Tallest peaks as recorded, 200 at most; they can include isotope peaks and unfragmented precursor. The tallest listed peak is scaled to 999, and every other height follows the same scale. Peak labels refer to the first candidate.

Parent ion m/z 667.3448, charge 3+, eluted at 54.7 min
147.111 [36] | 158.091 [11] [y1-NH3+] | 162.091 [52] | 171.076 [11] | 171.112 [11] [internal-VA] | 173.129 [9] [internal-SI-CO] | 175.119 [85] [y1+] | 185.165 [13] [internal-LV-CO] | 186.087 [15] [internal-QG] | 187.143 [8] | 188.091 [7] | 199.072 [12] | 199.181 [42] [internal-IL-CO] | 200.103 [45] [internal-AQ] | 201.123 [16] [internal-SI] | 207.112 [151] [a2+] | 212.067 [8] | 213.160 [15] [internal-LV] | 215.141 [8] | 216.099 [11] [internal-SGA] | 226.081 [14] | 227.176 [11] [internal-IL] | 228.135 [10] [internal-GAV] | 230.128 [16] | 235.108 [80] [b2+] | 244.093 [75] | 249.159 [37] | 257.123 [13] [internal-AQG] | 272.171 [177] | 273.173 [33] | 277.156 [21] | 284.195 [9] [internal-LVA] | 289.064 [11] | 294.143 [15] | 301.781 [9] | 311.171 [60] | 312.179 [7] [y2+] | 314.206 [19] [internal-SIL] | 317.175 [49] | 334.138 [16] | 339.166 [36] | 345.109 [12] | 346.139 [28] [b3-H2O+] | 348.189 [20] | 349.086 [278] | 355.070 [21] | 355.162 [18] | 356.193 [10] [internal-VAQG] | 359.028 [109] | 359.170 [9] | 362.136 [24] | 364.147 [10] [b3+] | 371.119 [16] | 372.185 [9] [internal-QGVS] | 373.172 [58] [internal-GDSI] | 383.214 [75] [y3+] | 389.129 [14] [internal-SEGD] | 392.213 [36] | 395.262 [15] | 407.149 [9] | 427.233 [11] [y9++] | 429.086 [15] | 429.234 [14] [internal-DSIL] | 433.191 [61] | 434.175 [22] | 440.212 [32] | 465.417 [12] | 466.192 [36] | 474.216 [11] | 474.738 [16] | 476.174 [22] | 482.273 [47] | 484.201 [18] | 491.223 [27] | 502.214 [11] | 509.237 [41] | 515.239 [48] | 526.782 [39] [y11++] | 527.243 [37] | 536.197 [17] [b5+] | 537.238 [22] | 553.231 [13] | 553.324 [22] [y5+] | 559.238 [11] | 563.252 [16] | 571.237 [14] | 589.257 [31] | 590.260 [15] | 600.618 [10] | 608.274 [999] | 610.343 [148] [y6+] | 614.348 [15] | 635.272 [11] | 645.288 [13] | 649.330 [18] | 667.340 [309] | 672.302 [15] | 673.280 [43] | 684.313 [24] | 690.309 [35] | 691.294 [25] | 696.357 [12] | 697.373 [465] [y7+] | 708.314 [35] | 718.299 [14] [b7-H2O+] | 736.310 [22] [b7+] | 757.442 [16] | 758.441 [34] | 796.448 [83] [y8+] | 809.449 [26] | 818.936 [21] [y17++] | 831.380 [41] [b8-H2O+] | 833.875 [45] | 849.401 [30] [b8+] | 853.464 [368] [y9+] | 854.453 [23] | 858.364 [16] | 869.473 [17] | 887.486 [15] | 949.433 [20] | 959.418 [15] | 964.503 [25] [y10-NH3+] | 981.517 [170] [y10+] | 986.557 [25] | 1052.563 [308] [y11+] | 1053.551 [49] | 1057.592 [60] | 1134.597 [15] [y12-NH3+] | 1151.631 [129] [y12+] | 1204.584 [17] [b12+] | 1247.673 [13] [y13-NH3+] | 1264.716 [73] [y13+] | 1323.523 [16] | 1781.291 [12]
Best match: FSEGDSILVAQGVSGAVAHR
ID confidence: near certain, 99%
Molecular formula: C86H138N26O29
Mass error: +0.1 ppm
Explained intensity: 43%
Bond coverage: 15 of 19
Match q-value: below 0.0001
Protein: Inosine-5'-monophosphate dehydrogenase (SMACR_02848, A0A8S8ZTT4)
Residues: 453-472
Precursor neutral mass: 1999.013 Da
Peptide ends: one end was not made by the enzyme

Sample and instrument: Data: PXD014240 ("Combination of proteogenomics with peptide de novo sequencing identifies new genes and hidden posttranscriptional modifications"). Biological source: Sordaria macrospora. Conditions of this sample: strain: R19027 (wild type); genotype: wild type; genome: PRJNA391581; material: mycelium; time: 7 days; medium: BMM liquid medium; method: trypsin digestion, pH 8. The enzyme used for digestion was trypsin.